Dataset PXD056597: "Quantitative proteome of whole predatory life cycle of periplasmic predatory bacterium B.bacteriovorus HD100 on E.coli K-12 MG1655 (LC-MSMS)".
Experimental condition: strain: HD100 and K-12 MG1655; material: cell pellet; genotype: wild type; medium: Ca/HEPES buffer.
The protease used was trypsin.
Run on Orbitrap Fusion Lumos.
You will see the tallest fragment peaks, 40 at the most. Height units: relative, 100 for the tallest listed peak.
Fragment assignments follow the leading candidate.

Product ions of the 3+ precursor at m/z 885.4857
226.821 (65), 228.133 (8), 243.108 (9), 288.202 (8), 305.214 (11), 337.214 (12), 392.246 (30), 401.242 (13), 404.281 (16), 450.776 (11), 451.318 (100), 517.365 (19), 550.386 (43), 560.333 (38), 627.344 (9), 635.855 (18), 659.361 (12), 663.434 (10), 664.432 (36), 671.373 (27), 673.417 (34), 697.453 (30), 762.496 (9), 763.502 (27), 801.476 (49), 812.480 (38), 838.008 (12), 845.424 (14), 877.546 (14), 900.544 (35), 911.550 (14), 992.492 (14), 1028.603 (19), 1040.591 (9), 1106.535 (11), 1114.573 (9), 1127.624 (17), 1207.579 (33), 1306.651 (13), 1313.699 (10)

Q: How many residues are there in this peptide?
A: The peptide is 18 residues long.

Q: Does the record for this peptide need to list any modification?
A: Yes, the peptide has a TMTpro tag on the N-terminus and a TMTpro tag on K18.

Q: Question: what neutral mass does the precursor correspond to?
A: The m/z less the proton mass (1.00728), all multiplied by 3, is 2653.435 Da.

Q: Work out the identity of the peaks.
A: 451.318: y1 +K(+304.21); 550.386: y2 +V; 697.453: y3 +F; 812.480: y4 +D; 911.550: y5 +V; 1040.591: y6 +E; 1127.624: y7 +S; 1313.699: y8 +W; 392.246: b1 +(+304.21)-S; 560.333: b3 +PA; 673.417: b4 +L; 801.476: b5 +Q; 900.544: b6 +V; 1028.603: b7 +Q; 228.133: internal-QV; 243.108: internal-QN; 305.214: cleaved tag

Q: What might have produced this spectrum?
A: {"(+304.21)-SPALQVQNQAWSEVDFVK(+304.21)": "99%"}
Apparently also in the isolation window: (+304.21)-VLFVNEDTEVTNFGEHLAYR/3 at m/z 886.45, with 517.365: b2; 659.361: y5; 664.432: b3; 763.502: b4; 845.424: y7; 877.546: b5; 992.492: y8; 1106.535: y9; 1207.579: y10; 1306.651: y11